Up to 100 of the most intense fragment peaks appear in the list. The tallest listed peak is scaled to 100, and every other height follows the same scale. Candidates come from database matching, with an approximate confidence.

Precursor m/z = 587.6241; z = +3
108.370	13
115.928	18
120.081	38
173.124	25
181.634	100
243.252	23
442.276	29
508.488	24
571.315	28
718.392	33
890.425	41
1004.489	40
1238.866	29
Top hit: FNDGLLPNGDFELGPR (0.90)
Molecular formula: C79H117N21O25 | Mass error: -1.4 ppm | Explained intensity: 48% | Bonds covered: 5 of 15 | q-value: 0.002 | Neutral mass: 1759.850 Da
Annotation:
890.425,y8
1004.489,y9
120.081,imm F
718.392,y6
442.276,y4
571.315,y5

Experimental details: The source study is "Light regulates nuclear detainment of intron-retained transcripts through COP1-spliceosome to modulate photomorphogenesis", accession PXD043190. The biological source of the sample is Arabidopsis thaliana. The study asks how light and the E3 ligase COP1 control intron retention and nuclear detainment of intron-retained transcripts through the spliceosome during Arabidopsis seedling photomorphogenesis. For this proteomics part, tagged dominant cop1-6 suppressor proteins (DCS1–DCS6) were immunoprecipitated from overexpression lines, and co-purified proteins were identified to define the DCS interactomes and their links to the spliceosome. Conditions of this sample: genotype: DCS2 overexpression (YFP tag); treatment: immunoprecipitation bait DCS2 (YFP tag). enzyme=trypsin. Measured on Orbitrap Fusion (HCD).